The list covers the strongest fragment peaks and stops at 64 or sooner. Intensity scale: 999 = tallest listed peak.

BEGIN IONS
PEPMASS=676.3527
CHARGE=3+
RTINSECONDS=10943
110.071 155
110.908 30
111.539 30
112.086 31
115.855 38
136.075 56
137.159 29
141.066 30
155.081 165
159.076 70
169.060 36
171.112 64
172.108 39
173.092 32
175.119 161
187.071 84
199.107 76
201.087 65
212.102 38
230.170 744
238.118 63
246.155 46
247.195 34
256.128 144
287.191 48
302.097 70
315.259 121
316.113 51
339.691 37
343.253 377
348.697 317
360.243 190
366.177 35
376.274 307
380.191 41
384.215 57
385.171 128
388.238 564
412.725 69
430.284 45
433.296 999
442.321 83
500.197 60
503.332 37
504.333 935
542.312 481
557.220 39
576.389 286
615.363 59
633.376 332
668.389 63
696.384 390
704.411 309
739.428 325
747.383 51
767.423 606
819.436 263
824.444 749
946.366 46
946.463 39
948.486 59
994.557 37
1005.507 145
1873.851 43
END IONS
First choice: [TMT6plex]-GTPGPGAGPTGEDAEAGK[TMT6plex]
Estimated probability: 0.99
Chemical formula: C80[13C]8H141N21[15N]2O31 | Precursor error: -0.5 ppm | Matched intensity: 79% | Cleavages seen: 14 of 17 | Source protein: Uncharacterized protein (CHLRE_01g022750v5, A0A2K3E663) | Protein positions: 2494-2511 | Species: Chlamydomonas reinhardtii | Order not shown by the fragments: P3-G4, P5-G6, P9-T10
Peak labels: 376.274 y1 +K[TMT6plex]; 433.296 y2 +G; 504.333 y3 +A; 633.376 y4 +E; 704.411 y5 +A; 819.436 y6 +D; 948.486 y7 +E; 1005.507 y8 +G; 287.191 b1 +[TMT6plex]-G; 388.238 b2 +T; 542.312 b4 +PG; 696.384 b6 +PG; 767.423 b7 +A; 824.444 b8 +G; 615.363 y4-H2O; 360.243 a2; 668.389 a6; 739.428 a7; 141.066 internal TG-H2O; 155.081 internal PG; 159.076 internal TG; 169.060 internal GE-H2O; 171.112 internal TP-CO; 173.092 internal AE-CO; 187.071 internal GE; 199.107 internal TP; 201.087 internal AE; 212.102 internal GPG; 238.118 internal TPG-H2O; 256.128 internal TPG; 302.097 internal GED; 316.113 internal EDA; 380.191 internal PGPGA; 385.171 internal PTGE; 500.197 internal PTGED; 230.170 whole tag

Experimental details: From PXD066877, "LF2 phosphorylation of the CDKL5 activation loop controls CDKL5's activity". Sample organism: Chlamydomonas reinhardtii. Sample conditions: method: TMT 6-plex, Q Exactive Plus. The protein sample was treated with trypsin for digestion. Tandem mass spectra were obtained by HCD.